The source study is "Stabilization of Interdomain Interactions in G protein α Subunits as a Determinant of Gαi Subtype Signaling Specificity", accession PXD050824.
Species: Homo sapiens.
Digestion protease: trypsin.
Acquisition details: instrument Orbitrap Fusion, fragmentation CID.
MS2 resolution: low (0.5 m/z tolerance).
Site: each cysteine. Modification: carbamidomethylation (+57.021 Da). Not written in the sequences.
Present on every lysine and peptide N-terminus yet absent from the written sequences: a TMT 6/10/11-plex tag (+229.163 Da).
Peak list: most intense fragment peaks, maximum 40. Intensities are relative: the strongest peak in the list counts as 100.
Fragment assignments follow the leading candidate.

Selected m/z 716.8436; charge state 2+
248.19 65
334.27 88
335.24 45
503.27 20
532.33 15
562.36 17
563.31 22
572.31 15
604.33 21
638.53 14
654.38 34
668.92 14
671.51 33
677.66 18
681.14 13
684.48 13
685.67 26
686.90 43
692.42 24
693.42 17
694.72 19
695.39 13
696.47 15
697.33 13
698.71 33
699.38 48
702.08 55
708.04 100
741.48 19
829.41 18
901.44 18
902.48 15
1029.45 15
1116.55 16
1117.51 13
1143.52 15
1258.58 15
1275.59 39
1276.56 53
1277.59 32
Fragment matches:
503.27: y5
604.33: y6
741.48: y7
901.44: y8
1029.45: y9
1116.55: y10
532.33: b3
692.42: b4
829.41: b5
1258.58: b10
1143.52: b9-H2O
708.04: precursor-H2O²⁺
1117.51: y10 iso1
Potential peptides:
- SSQCHTGSSPR (prob. 0.99)
Mods: only the fixed ones; Chemical formula: C53[13C]4H94N19[15N]O21S; Calculated mass: 1431.6728 Da; Mass error: -0.1 ppm; Matched intensity: 28%; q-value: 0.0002; Protein match: NF-kappa-B-repressing factor (NKRF, O15226); Protein positions: 421-431; Order not shown by the fragments: G7-P10